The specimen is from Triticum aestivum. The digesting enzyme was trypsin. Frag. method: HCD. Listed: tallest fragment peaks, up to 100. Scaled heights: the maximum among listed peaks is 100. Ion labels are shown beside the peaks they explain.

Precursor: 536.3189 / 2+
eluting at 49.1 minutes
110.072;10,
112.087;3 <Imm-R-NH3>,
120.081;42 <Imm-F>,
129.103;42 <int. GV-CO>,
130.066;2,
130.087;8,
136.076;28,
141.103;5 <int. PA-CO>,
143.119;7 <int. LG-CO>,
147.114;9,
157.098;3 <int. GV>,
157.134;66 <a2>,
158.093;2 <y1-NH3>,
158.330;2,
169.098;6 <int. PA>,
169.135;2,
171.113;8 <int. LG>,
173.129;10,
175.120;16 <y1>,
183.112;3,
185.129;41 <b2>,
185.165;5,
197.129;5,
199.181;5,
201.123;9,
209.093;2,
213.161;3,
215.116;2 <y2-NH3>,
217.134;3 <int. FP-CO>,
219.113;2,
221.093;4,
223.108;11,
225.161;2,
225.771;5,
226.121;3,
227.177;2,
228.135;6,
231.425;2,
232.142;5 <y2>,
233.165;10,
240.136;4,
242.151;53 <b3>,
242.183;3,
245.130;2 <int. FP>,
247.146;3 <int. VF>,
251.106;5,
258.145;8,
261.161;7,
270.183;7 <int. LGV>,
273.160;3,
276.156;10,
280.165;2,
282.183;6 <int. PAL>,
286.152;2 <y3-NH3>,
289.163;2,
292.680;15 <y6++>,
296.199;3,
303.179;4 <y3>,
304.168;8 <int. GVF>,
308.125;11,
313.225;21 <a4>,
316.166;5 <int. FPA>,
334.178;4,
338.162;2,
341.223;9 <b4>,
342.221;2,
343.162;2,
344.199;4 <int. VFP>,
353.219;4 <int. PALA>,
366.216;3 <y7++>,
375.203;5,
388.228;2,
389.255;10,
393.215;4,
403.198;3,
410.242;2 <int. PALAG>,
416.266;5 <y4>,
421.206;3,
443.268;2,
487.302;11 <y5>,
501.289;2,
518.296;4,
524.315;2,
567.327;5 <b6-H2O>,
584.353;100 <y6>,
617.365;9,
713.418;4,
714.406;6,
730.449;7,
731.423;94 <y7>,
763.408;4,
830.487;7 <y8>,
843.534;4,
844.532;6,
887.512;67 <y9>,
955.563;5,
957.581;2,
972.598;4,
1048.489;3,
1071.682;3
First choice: ALGVFPALAGR
ID confidence: 0.99
PTMs: none | Molecular formula: C50H82N14O12 | Bonds covered: 9 of 10 | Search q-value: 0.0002 | Measured neutral mass: 1070.623 Da | Stretches of unproven order: A1-L2